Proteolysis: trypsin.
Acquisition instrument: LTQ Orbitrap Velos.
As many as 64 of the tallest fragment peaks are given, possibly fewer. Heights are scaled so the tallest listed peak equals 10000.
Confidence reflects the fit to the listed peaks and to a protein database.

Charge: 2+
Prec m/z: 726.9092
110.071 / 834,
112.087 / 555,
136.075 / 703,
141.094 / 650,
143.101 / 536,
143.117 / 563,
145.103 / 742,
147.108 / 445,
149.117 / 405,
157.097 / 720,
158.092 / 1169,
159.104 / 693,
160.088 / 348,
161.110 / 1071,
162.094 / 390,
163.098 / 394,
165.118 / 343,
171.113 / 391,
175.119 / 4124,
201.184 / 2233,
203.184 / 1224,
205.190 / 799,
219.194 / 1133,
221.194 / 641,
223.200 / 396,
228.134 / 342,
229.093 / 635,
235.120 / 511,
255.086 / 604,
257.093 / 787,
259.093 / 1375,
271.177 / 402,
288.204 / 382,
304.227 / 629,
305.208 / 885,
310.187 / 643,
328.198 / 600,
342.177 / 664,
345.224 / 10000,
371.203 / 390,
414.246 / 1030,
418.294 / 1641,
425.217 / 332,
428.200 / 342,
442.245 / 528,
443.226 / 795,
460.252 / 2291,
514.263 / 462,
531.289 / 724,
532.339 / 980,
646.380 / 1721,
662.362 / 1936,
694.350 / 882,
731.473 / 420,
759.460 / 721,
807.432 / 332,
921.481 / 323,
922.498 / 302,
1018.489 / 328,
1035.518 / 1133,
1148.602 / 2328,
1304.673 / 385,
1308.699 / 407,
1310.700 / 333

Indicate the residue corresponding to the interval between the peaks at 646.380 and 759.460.
For a gap of 113.080, the match is leucine or isoleucine (L/I), with residue mass 113.084.

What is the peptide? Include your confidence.
[+304.2054]-LNNIYAN[+0.9840]GLR
Confidence in the match: secure, 99%
Runners-up: none

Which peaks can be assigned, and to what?
112.087 (imm(R-NH3)) | 136.075 (imm(Y)) | 143.117 (int. GL-CO) | 158.092 (y1-NH3+) | 171.113 (int. GL) | 175.119 (y1+) | 228.134 (int. NI) | 229.093 (int. NN) | 271.177 (y2-NH3+) | 288.204 (y2+) | 328.198 (y3-NH3+) | 342.177 (int. NNI) | 345.224 (y3+) | 418.294 (b1+) | 443.226 (y4-NH3+) | 460.252 (y4+) | 514.263 (y5-NH3+) | 531.289 (y5+) | 532.339 (b2+) | 646.380 (b3+) | 694.350 (y6+) | 731.473 (a4+) | 759.460 (b4+) | 807.432 (y7+) | 921.481 (y8+) | 1018.489 (y9-NH3+) | 1035.518 (y9+) | 1148.602 (b8-NH3+)

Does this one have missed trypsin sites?
None present.

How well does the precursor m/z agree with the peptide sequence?
With a calculated m/z of 726.9092, the error comes to -0.1 ppm.

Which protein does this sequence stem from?
Glutathione reductase (PTTT1_LOCUS31322, A0A8J9SQ58), residues 99 to 108.